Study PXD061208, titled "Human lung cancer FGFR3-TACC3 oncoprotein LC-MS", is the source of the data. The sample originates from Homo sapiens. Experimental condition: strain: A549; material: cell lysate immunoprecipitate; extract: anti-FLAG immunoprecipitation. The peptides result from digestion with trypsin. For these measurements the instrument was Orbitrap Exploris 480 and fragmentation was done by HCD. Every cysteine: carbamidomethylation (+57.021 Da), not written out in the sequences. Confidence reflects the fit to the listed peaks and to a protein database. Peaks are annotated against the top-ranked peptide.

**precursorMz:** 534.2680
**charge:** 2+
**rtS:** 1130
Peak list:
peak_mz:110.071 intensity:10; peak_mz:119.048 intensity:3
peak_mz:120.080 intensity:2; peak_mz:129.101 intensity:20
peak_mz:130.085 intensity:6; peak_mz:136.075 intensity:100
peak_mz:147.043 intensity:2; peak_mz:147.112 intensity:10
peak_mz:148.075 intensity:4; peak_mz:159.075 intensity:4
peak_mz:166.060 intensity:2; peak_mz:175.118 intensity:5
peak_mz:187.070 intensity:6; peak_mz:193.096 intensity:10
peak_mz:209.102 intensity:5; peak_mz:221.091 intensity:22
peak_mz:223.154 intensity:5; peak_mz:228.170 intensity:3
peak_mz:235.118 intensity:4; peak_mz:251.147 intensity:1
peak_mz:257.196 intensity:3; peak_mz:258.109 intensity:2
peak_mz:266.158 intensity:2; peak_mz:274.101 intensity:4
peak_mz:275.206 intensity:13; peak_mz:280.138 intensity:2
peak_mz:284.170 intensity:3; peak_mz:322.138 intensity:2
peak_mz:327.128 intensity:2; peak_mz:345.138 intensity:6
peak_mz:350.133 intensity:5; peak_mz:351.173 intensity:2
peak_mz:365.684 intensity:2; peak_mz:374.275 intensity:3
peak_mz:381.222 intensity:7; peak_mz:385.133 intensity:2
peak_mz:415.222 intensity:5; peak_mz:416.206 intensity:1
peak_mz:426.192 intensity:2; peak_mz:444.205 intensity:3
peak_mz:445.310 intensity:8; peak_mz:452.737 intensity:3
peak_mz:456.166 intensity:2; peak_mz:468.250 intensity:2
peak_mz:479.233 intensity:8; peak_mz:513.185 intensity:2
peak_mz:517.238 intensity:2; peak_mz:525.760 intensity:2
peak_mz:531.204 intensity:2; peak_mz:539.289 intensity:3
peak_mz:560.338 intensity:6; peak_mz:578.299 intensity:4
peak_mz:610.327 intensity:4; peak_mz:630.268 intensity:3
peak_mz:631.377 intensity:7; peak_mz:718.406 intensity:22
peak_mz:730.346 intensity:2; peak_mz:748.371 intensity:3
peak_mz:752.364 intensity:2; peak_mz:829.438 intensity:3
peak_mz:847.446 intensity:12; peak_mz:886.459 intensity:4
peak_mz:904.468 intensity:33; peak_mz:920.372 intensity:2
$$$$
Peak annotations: [(136.08, "immonium Y"), (904.47, "y_9"), (221.09, "b_2"), (718.41, "y_7"), (129.10, "y_1-H2O"), (275.21, "y_2"), (847.45, "y_8"), (193.10, "a_2"), (147.11, "y_1"), (445.31, "y_4"), (631.38, "y_6"), (130.09, "y_1-NH3"), (345.14, "int. GESA"), (560.34, "y_5"), (187.07, "int. GE"), (350.13, "b_3"), (415.22, "y_8-H2O^2"), (274.10, "int. GES"), (886.46, "y_9-H2O"), (159.08, "int. SA"), (452.74, "y_9^2"), (374.28, "y_3"), (829.44, "y_8-H2O"), (257.20, "y_2-H2O"), (228.17, "int. VK"), (525.76, "precursor-NH3^2"), (258.11, "int. ADA"), (322.14, "a_3")]
Candidate sequences: {"YGESADAVKK": 0.99}
Chemical formula: C46H74N12O17 | Mass error: -7.5 ppm | Explained intensity: 75% | Bond coverage: 9 of 9 | Protein match: RNA-binding protein FXR1 (FXR1, P51114) | Protein positions: 265-274 | Observed mass: 1066.521 Da | Specificity: one end was not made by the enzyme